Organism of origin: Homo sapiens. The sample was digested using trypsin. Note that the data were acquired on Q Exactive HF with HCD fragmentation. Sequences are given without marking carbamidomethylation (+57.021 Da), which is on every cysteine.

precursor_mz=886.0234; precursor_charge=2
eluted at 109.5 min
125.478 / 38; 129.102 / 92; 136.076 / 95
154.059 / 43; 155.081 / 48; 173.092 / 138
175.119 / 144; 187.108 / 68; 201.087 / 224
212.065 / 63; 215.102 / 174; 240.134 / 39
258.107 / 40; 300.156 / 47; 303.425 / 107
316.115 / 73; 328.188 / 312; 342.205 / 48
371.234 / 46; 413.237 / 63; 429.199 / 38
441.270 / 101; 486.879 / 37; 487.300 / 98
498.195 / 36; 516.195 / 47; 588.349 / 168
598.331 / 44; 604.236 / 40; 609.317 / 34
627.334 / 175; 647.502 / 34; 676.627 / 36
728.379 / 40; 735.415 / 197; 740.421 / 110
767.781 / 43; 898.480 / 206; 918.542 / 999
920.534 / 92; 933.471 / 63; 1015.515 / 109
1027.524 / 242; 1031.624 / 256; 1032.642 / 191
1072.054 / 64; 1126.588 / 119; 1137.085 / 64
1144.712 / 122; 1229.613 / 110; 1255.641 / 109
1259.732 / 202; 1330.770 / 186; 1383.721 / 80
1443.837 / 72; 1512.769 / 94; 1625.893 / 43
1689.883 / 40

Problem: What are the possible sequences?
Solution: DVILADLLPSLAVYLR [99%]

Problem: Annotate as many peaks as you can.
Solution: imm Y 136.076; y1 175.119; a2 187.108; b2 215.102; int LAD 300.156; b3 328.188; int DLL 342.205; int ILAD 413.237; b4 441.270; b6-H2O 609.317; b6 627.334; b7 740.421; y8 918.542; y9 1031.624; y10 1144.712; y11 1259.732; y12 1330.770

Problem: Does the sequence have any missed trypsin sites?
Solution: Zero.

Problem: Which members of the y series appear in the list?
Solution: y1, y8, y9, y10, y11 and y12.

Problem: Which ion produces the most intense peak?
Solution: m/z 918.542: y8, the last 8 residues (PSLAVYLR), charge 1+.

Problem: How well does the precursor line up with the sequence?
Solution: Theoretical m/z = 886.0218, thus error = +1.8 ppm.